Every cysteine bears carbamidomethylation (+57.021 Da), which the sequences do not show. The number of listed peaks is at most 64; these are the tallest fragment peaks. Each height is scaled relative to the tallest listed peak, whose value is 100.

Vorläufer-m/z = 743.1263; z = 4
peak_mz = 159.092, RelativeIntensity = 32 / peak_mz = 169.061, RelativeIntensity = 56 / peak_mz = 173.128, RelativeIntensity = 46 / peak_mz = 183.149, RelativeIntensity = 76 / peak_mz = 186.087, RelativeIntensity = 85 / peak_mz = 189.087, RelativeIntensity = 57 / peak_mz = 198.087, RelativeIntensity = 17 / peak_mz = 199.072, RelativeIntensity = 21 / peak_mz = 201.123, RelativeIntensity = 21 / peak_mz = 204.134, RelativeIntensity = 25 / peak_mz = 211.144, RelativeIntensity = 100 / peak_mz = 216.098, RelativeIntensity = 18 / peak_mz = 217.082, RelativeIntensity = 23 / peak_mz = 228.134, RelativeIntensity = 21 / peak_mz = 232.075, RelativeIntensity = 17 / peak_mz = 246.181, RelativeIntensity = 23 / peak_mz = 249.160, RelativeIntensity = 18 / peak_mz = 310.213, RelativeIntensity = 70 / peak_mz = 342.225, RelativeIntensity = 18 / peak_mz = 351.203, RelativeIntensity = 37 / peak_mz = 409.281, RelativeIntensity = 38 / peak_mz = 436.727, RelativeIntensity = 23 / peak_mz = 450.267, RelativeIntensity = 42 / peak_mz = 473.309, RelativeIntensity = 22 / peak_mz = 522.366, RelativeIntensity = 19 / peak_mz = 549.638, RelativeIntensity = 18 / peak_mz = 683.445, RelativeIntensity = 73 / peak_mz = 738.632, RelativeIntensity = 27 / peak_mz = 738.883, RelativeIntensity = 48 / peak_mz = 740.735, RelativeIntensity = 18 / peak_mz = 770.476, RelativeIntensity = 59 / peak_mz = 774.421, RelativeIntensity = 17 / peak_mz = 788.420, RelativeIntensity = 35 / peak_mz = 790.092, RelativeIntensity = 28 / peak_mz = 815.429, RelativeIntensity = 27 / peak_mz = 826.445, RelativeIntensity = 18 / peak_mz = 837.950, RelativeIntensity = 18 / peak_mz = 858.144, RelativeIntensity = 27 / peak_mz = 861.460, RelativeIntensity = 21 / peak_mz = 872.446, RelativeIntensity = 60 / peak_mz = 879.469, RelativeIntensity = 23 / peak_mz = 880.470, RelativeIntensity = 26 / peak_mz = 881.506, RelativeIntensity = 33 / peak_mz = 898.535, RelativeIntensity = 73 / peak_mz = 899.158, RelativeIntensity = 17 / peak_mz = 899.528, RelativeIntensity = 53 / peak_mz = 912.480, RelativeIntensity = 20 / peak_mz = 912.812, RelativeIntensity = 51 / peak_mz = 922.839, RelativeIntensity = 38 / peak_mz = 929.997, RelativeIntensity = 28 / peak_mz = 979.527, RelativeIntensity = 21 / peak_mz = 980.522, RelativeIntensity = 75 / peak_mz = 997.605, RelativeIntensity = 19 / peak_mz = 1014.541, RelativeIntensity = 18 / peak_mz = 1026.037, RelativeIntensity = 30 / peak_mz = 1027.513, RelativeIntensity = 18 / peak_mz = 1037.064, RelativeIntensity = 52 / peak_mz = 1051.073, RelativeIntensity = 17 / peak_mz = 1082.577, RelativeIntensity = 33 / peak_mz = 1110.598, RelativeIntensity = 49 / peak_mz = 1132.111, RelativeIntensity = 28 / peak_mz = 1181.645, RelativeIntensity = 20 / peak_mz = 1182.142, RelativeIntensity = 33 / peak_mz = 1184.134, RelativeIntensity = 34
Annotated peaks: y2 +GK (204.13), y3 +F (351.20), y4 +V (450.27), y8 (899.53), y9 +D (1014.54), y14^2 (815.43), y15^2 +K (879.47), y16^2 +T (930.00), y17^2 +T (980.52), y18^2 +I (1037.06), y19^2 +F (1110.60), y19^3 (740.74), y20^2 +F (1184.13), y22^3 +SQ (861.46), y23^3 +G (880.47), b2 +DT (217.08), b2-H2O (199.07), a2 (189.09), p-H2O^4 (738.63), imm W (159.09), p-H2O^4+i (738.88)
Best hit: DTNGSQFFITTKQTSWLDGRHVVFGK
Confidence: confident
Modifications: none; Chemical formula: C134H201N37O40; Share of listed intensity explained: 33%; Cleavages seen: 15 of 25; Residues the ladder does not order: D1-T2, S5-Q6, Q13-L17, G19-V22, G25-K26

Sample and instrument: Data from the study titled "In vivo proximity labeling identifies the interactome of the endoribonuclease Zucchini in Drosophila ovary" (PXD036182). The origin of the sample is Drosophila melanogaster. Sample details: material: ovary; genotype: transgenic Zucchini-TurboID; treatment: bait: Zucchini-TurboID; extract: streptavidin-enriched biotinylated peptides. Digestion: trypsin. Mass spectrometer: Orbitrap Eclipse. Fragmentation method: HCD.